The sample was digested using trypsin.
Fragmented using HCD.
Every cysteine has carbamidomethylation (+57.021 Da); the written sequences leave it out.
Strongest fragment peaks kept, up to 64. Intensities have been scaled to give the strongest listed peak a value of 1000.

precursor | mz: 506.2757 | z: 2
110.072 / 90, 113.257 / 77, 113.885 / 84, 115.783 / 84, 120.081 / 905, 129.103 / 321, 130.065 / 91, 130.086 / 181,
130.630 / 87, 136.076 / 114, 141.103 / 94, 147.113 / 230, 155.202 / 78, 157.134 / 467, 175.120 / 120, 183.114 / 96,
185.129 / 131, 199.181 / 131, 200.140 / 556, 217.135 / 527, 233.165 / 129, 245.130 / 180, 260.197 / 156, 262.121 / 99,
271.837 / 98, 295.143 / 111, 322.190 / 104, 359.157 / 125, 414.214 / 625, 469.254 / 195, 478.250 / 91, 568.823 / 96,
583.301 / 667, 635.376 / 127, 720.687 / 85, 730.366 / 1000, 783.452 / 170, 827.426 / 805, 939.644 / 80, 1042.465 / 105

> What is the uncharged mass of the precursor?
1010.537 Da, from (m/z − 1.00728) × 2.

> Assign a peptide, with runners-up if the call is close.
IAPFNFFR
How sure: 99%

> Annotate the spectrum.
730.366: y5
120.081: immonium F
827.426: y6
583.301: y4
414.214: y6++
217.135: PF-CO internal
157.134: a2
469.254: y3
245.130: PF internal
185.129: b2
175.120: y1
295.143: FF internal
322.190: y2
262.121: FN internal

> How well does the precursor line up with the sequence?
Against the calculated m/z of 506.2742, the error is +3.0 ppm.